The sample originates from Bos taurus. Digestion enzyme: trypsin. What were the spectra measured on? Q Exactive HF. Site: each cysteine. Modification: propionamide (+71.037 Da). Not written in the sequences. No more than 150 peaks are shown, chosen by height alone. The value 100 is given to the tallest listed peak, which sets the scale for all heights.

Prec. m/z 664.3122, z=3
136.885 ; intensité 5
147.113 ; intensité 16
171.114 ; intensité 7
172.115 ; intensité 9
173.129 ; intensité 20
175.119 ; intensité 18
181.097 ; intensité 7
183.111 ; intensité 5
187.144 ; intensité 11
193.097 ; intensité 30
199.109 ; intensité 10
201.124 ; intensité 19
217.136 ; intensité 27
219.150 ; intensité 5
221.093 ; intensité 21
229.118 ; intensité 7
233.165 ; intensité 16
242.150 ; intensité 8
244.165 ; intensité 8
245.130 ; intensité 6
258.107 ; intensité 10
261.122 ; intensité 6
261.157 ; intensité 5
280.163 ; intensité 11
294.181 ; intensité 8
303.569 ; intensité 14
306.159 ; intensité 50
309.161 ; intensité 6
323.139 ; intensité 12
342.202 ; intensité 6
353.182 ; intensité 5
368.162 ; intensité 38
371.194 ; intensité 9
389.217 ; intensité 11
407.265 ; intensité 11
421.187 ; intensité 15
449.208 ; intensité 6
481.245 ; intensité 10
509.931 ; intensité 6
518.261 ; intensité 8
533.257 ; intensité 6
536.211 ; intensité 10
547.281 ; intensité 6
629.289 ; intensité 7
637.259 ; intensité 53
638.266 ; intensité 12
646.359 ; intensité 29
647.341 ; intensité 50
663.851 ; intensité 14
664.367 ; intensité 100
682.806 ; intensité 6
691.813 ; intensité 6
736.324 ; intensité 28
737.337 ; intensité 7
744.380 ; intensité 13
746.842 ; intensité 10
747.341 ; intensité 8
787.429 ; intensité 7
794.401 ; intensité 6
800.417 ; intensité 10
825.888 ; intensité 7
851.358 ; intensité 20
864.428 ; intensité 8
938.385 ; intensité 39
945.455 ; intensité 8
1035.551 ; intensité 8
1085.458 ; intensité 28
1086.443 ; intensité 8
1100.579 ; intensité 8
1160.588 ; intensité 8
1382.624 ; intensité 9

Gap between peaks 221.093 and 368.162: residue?
A residue mass of 147.068, that of phenylalanine (F), matches the observed gap of 147.069.

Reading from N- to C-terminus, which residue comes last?
Arginine, symbol R.

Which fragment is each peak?
| m/z | ion |
|---|---|
| 175.12 | y1 |
| 306.16 | y2 |
| 421.19 | y3 |
| 536.21 | y4 |
| 637.26 | y5 |
| 736.32 | y6 |
| 851.36 | y7 |
| 938.39 | y8 |
| 1085.46 | y9 |
| 1382.62 | y12 |
| 691.81 | y12^2 |
| 221.09 | b2 |
| 368.16 | b3 |
| 481.25 | b4 |
| 682.81 | y12-H2O^2 |
| 746.84 | y13-H2O^2 |
| 193.10 | a2 |
| 171.11 | int. PT-CO |
| 173.13 | int. TV-CO |
| 181.10 | int. PT-H2O |
| 183.11 | int. TV-H2O |
| 199.11 | int. PT |
| 201.12 | int. TV |
| 233.17 | int. FI-CO |
| 242.15 | int. IQ |
| 261.16 | int. FI |
| 389.22 | int. FIQ |
| 638.27 | y5 iso1 |
| 747.34 | y13-H2O^2 iso1 |

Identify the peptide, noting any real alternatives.
GYFIQPTVFSDVTDDMR, very strong, 99%

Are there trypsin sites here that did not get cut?
It has none.

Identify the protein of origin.
Aldehyde dehydrogenase 1A1 (ALDH1A1, P48644), residues 379 to 395.